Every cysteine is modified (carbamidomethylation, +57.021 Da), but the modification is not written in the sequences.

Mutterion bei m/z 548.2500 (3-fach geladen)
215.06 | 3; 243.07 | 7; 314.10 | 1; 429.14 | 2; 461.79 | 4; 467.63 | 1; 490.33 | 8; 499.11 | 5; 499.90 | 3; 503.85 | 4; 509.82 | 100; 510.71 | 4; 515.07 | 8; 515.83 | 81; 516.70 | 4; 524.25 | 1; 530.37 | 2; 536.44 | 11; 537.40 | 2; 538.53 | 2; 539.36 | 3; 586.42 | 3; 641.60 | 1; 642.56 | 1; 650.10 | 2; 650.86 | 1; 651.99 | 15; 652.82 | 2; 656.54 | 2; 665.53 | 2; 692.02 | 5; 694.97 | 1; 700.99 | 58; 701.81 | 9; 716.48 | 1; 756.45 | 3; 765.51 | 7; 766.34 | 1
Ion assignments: [(429.14, "y3"), (700.99, "y11^2+"), (765.51, "y12^2+"), (243.07, "b2"), (651.99, "y11-98^2+"), (515.83, "precursor-98^3+")]
Top candidate: IETQTQEEVRDS[+79.9663]K - 60% / IETQT[+79.9663]QEEVRDSK - 35%
These differ only in where the modification sits.
Protein's organism: Mus musculus
Precursor neutral mass: 1641.728 Da

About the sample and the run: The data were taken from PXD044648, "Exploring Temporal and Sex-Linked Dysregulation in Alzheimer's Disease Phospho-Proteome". Organism of origin: Mus musculus. Enzyme used for proteolysis: trypsin. Tandem mass spectra were obtained on LTQ Orbitrap Elite by means of CID fragmentation. Fragment m/z values are accurate only to about 0.5.